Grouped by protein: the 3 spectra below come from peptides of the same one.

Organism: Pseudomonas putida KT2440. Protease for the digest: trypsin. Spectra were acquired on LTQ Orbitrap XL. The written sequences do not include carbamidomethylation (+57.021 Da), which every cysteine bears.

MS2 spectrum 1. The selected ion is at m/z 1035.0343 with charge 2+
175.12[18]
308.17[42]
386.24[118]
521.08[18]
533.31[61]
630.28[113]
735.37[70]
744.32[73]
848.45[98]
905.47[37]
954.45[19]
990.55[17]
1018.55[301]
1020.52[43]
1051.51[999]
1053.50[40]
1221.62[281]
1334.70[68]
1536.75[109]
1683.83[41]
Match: SGKLFSDIGLPPINPQDDR
Posterior probability: 99%
Next best: none
Fragment assignments:
175.12 → y1
386.24 → b4
533.31 → b5
630.28 → y5
735.37 → b7
744.32 → y6
848.45 → b8
905.47 → b9
954.45 → y8
1018.55 → b10
1051.51 → y9
1221.62 → y11
1334.70 → y12
1536.75 → y14
1683.83 → y15

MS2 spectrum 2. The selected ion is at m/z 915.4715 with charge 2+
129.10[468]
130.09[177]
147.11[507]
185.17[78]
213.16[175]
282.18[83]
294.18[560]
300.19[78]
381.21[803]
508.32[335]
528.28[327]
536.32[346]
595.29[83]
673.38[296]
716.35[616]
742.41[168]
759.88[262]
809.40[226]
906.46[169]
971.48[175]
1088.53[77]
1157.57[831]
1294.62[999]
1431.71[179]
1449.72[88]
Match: VLSVHHWNDTLFSFK
Posterior probability: 99%
Next best: none
Fragment assignments:
129.10 → y1-H2O
130.09 → y1-NH3
147.11 → y1
185.17 → a2
213.16 → b2
282.18 → b3-H2O
294.18 → y2
300.19 → b3
381.21 → y3
508.32 → a5
528.28 → y4
536.32 → b5
595.29 → b10++
673.38 → b6
716.35 → y11++
742.41 → y6
759.88 → b13-H2O++
809.40 → y13++
906.46 → p-H2O++
971.48 → y8
1088.53 → b9
1157.57 → y9
1294.62 → y10
1431.71 → y11
1449.72 → b12

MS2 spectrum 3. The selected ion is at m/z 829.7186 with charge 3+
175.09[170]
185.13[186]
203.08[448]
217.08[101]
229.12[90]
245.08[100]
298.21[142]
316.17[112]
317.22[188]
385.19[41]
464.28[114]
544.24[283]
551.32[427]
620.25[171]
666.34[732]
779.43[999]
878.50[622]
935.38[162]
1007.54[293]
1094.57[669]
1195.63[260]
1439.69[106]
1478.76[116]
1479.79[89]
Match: AMICGSPSMLDETSEVLDSFGLK
Posterior probability: 99%
Next best: none
Fragment assignments:
175.09 → a2
203.08 → b2
217.08 → int. SE
229.12 → int. LD
245.08 → int. DE
316.17 → b3
317.22 → y3
464.28 → y4
544.24 → int. PSMLD
551.32 → y5
620.25 → b6
666.34 → y6
779.43 → y7
878.50 → y8
935.38 → b9
1007.54 → y9
1094.57 → y10
1195.63 → y11
1439.69 → y13

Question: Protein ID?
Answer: Ferredoxin--NADP reductase (fpr-I, Q88MD5).

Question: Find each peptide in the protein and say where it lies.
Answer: VLSVHHWNDTLFSFK (9-23), SGKLFSDIGLPPINPQDDR (198-216), AMICGSPSMLDETSEVLDSFGLK (217-239).

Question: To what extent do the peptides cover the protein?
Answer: Residues covered: 57; residues in the protein: 259; coverage: 22%.